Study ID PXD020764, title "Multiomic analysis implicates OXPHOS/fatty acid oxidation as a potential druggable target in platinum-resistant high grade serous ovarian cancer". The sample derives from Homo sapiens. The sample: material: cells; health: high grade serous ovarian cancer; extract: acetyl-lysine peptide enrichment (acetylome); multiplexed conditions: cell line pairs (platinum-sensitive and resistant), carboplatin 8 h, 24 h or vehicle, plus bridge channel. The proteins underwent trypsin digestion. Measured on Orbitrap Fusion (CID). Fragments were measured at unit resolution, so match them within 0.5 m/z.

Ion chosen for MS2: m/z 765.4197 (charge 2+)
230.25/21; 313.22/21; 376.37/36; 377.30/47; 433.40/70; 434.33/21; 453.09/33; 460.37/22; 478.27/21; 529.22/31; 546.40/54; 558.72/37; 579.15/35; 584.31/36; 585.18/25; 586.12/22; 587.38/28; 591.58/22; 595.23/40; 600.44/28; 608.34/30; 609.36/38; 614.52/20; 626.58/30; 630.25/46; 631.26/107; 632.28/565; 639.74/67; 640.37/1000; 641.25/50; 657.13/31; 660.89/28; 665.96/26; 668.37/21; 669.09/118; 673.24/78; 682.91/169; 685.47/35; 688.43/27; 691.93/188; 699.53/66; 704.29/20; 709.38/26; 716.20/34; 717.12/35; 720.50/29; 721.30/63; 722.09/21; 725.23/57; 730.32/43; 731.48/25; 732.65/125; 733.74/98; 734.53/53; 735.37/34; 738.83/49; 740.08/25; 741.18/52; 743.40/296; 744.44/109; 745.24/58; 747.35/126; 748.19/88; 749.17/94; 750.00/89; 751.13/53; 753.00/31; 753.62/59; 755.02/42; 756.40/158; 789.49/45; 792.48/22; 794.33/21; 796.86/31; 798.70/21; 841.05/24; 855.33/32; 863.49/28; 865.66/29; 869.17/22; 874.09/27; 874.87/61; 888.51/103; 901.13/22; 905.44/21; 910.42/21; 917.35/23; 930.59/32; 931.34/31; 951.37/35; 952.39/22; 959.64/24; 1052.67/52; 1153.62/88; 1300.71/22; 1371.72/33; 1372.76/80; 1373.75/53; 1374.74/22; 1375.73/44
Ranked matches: {"(tmt)-FTTK(ac)RPNTFF": "90%"}
Modifications: a TMT 6/10/11-plex tag on the N-terminus and acetylation on K4
Formula: C70[13C]4H109N16[15N]O18
Calculated monoisotopic mass: 1528.8241 Da
Mass error: +0.5 ppm
Cleavages seen: 6 of 9
Protein: Large ribosomal subunit protein eL20 (RPL18A, Q02543)
Observed mass: 1528.825 Da
Residues whose order the peaks leave open: T3-K4, P6-T8
Fragment ions:
- 313.22: y2+
- 377.30: b1+
- 460.37: b2-H2O+
- 478.27: b2+
- 682.91: b9++
- 732.65: b4-NH3+
- 749.17: b4+
- 756.40: precursor-H2O++
- 888.51: b5-NH3+
- 905.44: b5+
- 1052.67: y8+
- 1153.62: y9+